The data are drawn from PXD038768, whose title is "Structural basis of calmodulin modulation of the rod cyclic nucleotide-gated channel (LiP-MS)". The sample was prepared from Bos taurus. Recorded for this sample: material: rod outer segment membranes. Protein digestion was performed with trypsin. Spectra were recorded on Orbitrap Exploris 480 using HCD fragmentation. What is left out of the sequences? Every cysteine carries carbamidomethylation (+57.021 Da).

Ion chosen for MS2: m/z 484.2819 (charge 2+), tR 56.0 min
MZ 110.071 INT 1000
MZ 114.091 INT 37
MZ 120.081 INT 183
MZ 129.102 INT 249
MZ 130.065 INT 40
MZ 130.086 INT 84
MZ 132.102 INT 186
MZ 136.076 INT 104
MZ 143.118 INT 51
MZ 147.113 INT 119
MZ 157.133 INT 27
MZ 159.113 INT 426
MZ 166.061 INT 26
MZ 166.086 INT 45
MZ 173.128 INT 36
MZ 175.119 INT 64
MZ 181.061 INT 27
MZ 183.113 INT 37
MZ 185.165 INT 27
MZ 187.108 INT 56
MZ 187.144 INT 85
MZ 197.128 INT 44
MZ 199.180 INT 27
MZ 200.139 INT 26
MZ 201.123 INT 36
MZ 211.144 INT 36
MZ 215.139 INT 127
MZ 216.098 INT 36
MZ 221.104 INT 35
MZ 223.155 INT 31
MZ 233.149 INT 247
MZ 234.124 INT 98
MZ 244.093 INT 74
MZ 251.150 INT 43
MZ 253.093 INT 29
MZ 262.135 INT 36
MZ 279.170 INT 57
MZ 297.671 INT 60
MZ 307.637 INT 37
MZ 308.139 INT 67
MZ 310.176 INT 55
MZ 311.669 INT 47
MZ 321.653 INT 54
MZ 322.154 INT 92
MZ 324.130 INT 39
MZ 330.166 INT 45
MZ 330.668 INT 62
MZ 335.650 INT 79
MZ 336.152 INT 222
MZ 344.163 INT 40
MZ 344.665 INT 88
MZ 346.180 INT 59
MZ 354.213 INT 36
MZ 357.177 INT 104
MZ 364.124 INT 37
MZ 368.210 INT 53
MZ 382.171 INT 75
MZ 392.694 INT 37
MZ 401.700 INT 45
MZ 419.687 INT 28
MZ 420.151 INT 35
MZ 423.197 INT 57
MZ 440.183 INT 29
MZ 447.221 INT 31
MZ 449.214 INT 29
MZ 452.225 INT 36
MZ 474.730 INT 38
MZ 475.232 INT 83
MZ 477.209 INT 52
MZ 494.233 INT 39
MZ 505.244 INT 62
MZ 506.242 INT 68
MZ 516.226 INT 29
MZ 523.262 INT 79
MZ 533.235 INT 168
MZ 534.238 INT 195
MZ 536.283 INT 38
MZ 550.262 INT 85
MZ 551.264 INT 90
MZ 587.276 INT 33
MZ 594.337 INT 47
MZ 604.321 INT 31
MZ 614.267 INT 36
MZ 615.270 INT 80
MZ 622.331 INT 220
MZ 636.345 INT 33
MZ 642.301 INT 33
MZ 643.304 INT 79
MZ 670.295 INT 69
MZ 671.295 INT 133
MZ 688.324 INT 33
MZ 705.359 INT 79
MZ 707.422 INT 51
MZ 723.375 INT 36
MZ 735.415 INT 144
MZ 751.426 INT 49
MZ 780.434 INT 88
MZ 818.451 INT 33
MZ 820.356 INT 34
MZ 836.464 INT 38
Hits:
1) KAHDAVLTL: 99%
Elemental formula: C43H74N12O13
Calculated mass: 966.5498 Da
Precursor error: -0.6 ppm
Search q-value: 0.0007
Taxon: Bos taurus
Observed mass: 966.549 Da
Specificity: one end was not made by the enzyme
Fragment annotation: 110.071 [Imm-H] | 114.091 [y1-H2O] | 132.102 [y1] | 183.113 [b2-NH3] | 200.139 [b2] | 215.139 [y2-H2O] | 233.149 [y2] | 262.135 [b5++] | 311.669 [b6++] | 324.130 [int AHD] | 368.210 [b7++] | 423.197 [int HDAV] | 452.225 [b4] | 523.262 [b5] | 594.337 [a6] | 604.321 [b6-H2O] | 622.331 [b6] | 707.422 [a7] | 735.415 [b7] | 818.451 [b8-H2O] | 836.464 [b8]